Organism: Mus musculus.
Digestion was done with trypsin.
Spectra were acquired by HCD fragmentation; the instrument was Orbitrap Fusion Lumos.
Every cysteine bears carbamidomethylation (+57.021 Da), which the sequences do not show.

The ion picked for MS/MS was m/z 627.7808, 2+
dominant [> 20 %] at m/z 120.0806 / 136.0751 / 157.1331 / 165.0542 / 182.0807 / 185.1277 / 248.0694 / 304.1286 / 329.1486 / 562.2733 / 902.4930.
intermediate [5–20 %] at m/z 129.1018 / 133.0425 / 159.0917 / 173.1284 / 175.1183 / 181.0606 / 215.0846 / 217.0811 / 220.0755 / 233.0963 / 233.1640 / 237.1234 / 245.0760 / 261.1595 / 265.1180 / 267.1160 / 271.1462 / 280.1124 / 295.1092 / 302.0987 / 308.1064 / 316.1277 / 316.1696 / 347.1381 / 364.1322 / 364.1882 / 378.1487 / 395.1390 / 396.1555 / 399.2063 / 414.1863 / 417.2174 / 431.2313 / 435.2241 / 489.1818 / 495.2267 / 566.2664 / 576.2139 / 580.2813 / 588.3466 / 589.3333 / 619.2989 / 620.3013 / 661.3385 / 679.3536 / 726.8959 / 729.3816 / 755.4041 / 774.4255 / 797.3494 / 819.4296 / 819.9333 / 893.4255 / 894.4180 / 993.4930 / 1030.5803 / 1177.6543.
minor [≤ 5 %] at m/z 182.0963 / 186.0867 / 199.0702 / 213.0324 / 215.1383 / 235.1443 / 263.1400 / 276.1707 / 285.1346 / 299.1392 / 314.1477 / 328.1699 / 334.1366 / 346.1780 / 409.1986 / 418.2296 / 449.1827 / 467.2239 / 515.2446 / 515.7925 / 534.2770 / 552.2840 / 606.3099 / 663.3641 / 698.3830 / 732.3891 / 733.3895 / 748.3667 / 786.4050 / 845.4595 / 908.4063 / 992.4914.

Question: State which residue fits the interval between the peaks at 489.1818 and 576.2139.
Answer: The two peaks differ by 87.0321; this matches serine (S), residue mass 87.0320.

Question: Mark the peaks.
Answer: y1 = 182.0807; y2 = 329.1486; y3 = 489.1818; y4 = 576.2139; b2 = 185.1277; b3 = 316.1696; b4 = 417.2174; b5 = 580.2813; b6 = 679.3536; b4-H2O = 399.2063; b5-H2O = 562.2733; b6-H2O = 661.3385; b7-H2O = 748.3667; b8-H2O = 908.4063; a2 = 157.1331; a5 = 552.2840; internal IMT-H2O = 328.1699; internal IMT = 346.1780; internal VSC = 347.1381; internal TYV = 364.1882; internal SCF = 395.1390; internal MTYV = 495.2267; F immonium = 120.0806; C(cam) immonium = 133.0425; Y immonium = 136.0751

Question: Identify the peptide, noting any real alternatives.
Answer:
- AIMTYVSCFY (99%)

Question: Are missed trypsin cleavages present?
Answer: The peptide contains none.

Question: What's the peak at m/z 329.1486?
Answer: What appears at m/z 329.1486 is y2, namely the last 2 residues (FY), charge 1+.